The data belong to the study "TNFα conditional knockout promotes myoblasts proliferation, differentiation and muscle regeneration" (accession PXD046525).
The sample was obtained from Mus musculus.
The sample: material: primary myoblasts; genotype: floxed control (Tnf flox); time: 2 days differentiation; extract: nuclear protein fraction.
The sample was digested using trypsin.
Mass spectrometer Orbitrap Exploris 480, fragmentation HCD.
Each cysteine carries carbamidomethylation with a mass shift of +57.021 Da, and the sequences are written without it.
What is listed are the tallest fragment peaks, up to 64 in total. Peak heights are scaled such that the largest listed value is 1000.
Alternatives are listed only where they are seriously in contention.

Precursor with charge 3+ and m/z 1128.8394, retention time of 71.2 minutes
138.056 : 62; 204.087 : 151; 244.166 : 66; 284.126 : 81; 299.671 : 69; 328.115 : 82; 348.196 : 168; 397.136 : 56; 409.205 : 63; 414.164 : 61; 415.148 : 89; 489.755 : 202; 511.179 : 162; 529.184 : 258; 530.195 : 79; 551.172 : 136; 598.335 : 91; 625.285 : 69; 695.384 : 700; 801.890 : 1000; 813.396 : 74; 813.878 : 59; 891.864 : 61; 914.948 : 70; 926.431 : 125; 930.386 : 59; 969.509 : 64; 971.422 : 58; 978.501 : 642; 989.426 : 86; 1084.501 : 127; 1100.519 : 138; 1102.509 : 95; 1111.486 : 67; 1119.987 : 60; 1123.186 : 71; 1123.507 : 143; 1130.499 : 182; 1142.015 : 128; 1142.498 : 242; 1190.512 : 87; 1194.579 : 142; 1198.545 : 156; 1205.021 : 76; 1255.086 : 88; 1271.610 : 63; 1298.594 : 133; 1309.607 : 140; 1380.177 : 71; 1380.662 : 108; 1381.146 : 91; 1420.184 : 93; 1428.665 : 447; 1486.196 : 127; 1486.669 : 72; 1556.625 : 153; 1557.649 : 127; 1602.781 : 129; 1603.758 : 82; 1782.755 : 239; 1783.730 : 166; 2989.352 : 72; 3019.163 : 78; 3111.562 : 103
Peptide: DPDSNPYSLLDTSEPEPPVDSEPGEPPPASAR and a sodium ion in place of a proton (+21.982 Da), position not fixed by the fragments, probability 40%; else something unlisted, probability 60%
Measured neutral mass: 3383.496 Da
Fragment assignments:
138.056 : 62 (?); 204.087 : 151 (?); 244.166 : 66 (?); 284.126 : 81 (int(EPG)); 299.671 : 69 (y6 2+); 328.115 : 82 (b3); 348.196 : 168 (y7 2+); 397.136 : 56 (b4-H2O); 409.205 : 63 (?); 414.164 : 61 (int(PDSN)); 415.148 : 89 (b4); 489.755 : 202 (y10 2+); 511.179 : 162 (b5-H2O); 529.184 : 258 (b5); 530.195 : 79 (?); 551.172 : 136 (?); 598.335 : 91 (y6); 625.285 : 69 (int(PPVDSE)); 695.384 : 700 (y7); 801.890 : 1000 (y16 2+); 813.396 : 74 (?); 813.878 : 59 (?); 891.864 : 61 (?); 914.948 : 70 (y18 2+); 926.431 : 125 (?); 930.386 : 59 (?); 969.509 : 64 (?); 971.422 : 58 (b9-H2O); 978.501 : 642 (y10); 989.426 : 86 (b9); 1084.501 : 127 (y21 2+); 1100.519 : 138 (?); 1102.509 : 95 (b10); 1111.486 : 67 (?); 1119.987 : 60 (?); 1123.186 : 71 (?); 1123.507 : 143 (?); 1130.499 : 182 (?); 1142.015 : 128 (y22 2+); 1142.498 : 242 (?); 1190.512 : 87 (?); 1194.579 : 142 (y12); 1198.545 : 156 (y23 2+); 1205.021 : 76 (?); 1255.086 : 88 (y24 2+); 1271.610 : 63 (?); 1298.594 : 133 (y25 2+); 1309.607 : 140 (y13); 1380.177 : 71 (?); 1380.662 : 108 (?); 1381.146 : 91 (?); 1420.184 : 93 (?); 1428.665 : 447 (y27 2+); 1486.196 : 127 (?); 1486.669 : 72 (?); 1556.625 : 153 (b14); 1557.649 : 127 (?); 1602.781 : 129 (y16); 1603.758 : 82 (?); 1782.755 : 239 (b16); 1783.730 : 166 (?); 2989.352 : 72 (?); 3019.163 : 78 (?); 3111.562 : 103 (?)